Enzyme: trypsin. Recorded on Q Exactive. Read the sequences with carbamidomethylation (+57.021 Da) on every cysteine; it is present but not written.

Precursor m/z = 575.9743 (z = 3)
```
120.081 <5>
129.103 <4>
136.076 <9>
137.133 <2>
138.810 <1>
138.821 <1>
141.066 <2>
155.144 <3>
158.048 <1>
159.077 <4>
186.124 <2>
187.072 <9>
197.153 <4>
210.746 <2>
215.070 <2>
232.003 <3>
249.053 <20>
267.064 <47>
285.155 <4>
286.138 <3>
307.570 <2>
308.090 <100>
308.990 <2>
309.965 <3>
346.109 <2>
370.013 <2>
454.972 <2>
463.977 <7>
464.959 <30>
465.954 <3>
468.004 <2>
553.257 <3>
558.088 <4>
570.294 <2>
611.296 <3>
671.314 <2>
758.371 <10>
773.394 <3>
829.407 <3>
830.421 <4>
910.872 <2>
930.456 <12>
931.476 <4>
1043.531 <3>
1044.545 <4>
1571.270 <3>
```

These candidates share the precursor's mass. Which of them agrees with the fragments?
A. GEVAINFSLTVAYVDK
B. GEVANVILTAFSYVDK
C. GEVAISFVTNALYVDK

The answer is GEVANVILTAFSYVDK, option B.

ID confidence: 99%
Fragment matches: 930.456 y(8), 758.371 y(6), 136.076 imm(Y), 187.072 b(2), 120.081 imm(F), 159.077 a(2), 129.103 y(1)-H2O, 829.407 y(7), 553.257 b(6)-NH3, 611.296 y(5), 1043.531 y(9), 286.138 b(3), 570.294 b(6)